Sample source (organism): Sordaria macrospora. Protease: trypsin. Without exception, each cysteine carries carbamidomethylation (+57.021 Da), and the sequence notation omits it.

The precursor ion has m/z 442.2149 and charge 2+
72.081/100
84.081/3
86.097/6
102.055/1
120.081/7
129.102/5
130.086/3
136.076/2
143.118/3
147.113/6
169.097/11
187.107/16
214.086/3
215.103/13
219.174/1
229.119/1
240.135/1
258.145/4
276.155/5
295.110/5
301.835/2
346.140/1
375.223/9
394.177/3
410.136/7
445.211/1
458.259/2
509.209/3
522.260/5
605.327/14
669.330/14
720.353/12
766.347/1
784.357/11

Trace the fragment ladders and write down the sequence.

The precursor is at m/z 442.2149, its charge is 2+, and its neutral mass is 882.415 Da.

y ladder as read from the C-terminus, with water plus a proton (19.018) as the base:
y1 147.113: +128.095 = K
y2 276.155: +129.042 = E
y3 375.223: +99.068 = V
y4 522.260: +147.037 = M(+15.99)
y5 669.330: +147.070 = F
y6 784.357: +115.027 = D
Remainder from the last y ion to MH+: 99.07 = V

Series: b; read from: N-terminus; start: a proton (1.007):
b2 215.103: +214.096 = a gap that could be D + V
b4 509.209: +294.106 = a gap that could be F + M(+15.99), or M + Y
Last b ion to whole peptide (MH+, less water): 356.20 = unidentified residues

matched_peptide = VDFM(ox)VEK; calculated_mass = 882.416 Da.

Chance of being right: 0.99
Fragment annotation: imm(V) 72.081, imm(K-NH3) 84.081, imm(E) 102.055, imm(F) 120.081, y1-H2O 129.102, y1-NH3 130.086, y1 147.113, a2 187.107, b2 215.103, internal VE 229.119, y2-H2O 258.145, y2 276.155, internal FM(ox) 295.110, y3 375.223, internal FM(ox)V 394.177, internal DFM(ox) 410.136, b4-CH4SO 445.211, y4-CH4SO 458.259, b4 509.209, y4 522.260, y5-CH4SO 605.327, y5 669.330, y6-CH4SO 720.353, y6-H2O 766.347, y6 784.357